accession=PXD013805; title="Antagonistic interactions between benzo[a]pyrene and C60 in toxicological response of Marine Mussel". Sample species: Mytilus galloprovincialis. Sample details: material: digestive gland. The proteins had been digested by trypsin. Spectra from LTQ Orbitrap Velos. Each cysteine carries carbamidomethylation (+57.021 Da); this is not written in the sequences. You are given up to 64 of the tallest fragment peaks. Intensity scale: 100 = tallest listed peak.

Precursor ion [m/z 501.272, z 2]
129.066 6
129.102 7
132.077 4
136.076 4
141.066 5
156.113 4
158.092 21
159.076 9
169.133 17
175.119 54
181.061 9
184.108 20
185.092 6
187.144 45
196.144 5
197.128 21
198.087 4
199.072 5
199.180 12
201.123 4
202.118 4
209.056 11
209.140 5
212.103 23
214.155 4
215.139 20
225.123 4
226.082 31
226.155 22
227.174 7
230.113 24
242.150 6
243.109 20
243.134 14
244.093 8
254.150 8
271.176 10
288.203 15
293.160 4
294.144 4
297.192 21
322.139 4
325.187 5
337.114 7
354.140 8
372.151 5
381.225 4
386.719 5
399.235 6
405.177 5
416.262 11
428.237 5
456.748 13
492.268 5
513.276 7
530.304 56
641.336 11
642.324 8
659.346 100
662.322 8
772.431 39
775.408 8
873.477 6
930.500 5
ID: AGTLENQLR, probability 0.99
PTMs: none
Molecular formula: C41H72N14O15
Monoisotopic mass: 1000.5302 Da
Explained intensity: 74%
Backbone bonds with an ion: 8 of 8
Protein's organism: Mytilus galloprovincialis
Measured neutral mass: 1000.529 Da
Stretches of unproven order: none
Interpreted peaks:
y1+	175.119
y2+	288.203
y3+	416.262
y4+	530.304
y5+	659.346
y6+	772.431
y6++	386.719
y7+	873.477
y8+	930.500
b2+	129.066
b3+	230.113
y1-NH3+	158.092
y2-NH3+	271.176
y3-NH3+	399.235
y4-NH3+	513.276
y5-H2O+	641.336
y5-NH3+	642.324
y7-H2O++	428.237
y8-H2O++	456.748
b3-H2O+	212.103
b4-H2O+	325.187
a3+	202.118
precursor-H2O++	492.268
internal-GT-H2O	141.066
internal-GT	159.076
internal-TL-CO	187.144
internal-TL-H2O	197.128
internal-QL-CO	214.155
internal-TL	215.139
internal-LE-H2O	225.123
internal-EN-H2O	226.082
internal-QL	242.150
internal-NQ	243.109
internal-LE	243.134
internal-EN	244.093
internal-ENQ-H2O	354.140
internal-ENQ	372.151